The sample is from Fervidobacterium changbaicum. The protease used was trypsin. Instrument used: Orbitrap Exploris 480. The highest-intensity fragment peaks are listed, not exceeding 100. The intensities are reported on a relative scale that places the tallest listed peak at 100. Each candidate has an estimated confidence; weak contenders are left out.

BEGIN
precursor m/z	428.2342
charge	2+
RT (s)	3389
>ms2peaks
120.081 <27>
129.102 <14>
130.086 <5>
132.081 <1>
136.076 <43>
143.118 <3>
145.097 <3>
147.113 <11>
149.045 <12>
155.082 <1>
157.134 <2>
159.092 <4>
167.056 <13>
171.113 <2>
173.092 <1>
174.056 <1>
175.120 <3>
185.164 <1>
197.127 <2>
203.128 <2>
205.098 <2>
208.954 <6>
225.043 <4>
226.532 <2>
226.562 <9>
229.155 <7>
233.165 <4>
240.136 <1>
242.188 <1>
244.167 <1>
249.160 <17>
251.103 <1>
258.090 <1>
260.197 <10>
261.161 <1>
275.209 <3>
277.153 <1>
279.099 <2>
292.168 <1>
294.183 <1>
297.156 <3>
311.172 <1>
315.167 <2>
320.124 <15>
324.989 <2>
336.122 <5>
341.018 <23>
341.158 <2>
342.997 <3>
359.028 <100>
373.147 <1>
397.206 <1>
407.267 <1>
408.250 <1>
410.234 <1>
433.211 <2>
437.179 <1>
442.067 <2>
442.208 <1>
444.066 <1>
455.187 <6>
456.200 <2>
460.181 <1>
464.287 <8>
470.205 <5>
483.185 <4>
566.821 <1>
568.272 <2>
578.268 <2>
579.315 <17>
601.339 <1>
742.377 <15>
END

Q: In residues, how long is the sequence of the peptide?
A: It contains 7 residues.

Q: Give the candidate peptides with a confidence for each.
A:
1. LYDGFIK (99%)

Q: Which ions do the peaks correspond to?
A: {"120.081": "F immonium", "129.102": "y(1)-H2O", "130.086": "y(1)-NH3", "136.076": "Y immonium", "147.113": "y(1)", "242.188": "y(2)-H2O", "249.160": "a(2)", "260.197": "y(2)", "277.153": "b(2)", "320.124": "int(DGF)", "336.122": "int(YDG)", "407.267": "y(3)", "433.211": "int(DGFI)", "464.287": "y(4)", "483.185": "int(YDGF)", "579.315": "y(5)", "742.377": "y(6)"}

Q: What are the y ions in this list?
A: y1, y2, y3, y4, y5 and y6.